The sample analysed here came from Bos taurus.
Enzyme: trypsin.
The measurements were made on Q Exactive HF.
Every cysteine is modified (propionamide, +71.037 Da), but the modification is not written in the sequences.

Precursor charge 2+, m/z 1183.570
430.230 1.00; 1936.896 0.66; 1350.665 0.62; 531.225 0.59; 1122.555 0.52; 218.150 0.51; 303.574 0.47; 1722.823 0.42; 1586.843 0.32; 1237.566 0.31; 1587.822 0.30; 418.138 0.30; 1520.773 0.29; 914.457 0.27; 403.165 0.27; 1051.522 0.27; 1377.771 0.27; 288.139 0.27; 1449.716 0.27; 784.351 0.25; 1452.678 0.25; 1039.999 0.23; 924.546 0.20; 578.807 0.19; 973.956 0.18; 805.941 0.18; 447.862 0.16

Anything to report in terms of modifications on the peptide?
The answer is no.

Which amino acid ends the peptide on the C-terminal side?
K, that is, lysine.

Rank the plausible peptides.
1) ICDQISDAVLDAHLQQDPDAK 99%

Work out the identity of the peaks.
ion	m/z
y2	218.150
b2	288.139
b3	403.165
internal CDQ	418.138
y4	430.230
b4	531.225
y7-NH3	784.351
y8	914.457
y19(2+)	1039.999
y9	1051.522
y10	1122.555
y11	1237.566
y12	1350.665
y13	1449.716
b13	1452.678
y14	1520.773
y16	1722.823
b17	1936.896

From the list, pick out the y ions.
y2, y4, y8, y9, y10, y11, y12, y13, y14, y16 and y19.

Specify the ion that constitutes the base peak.
m/z 430.230 is labelled y4, which refers to the last 4 residues (PDAK), charge 1+.